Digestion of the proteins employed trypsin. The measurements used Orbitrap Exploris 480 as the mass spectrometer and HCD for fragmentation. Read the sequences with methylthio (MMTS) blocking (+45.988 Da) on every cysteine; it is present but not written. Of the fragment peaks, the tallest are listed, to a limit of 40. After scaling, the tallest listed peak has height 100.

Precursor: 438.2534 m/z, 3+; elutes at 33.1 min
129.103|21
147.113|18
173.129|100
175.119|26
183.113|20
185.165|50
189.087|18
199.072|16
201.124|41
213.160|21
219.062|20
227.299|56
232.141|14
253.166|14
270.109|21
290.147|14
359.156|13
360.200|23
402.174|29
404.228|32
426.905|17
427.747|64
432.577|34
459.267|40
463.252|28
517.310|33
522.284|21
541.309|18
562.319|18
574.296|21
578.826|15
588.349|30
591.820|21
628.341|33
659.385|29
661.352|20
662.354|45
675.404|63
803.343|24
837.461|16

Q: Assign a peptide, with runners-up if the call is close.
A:
1) IRLRAEDVQGR 0.99

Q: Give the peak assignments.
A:
- 427.747: b7++
- 459.267: y4
- 432.577: prec-NH3+++
- 175.119: y1
- 360.200: y3
- 522.284: y9++
- 591.820: y10-NH3++
- 574.296: y5
- 541.309: b9++
- 837.461: b7-NH3
- 253.166: b2-NH3
- 232.141: y2

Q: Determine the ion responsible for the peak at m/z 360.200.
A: You are looking at y3 at m/z 360.200, which corresponds to the last 3 residues (QGR), charge 1+.

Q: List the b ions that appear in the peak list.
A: b7 and b9.

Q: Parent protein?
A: Small ribosomal subunit protein eS1z (RPS3AA, Q9CAV0), residues 84 to 94; it is shared, with other genes numbering 1.

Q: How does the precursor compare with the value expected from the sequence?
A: Calc. m/z 438.2530, error +0.9 ppm.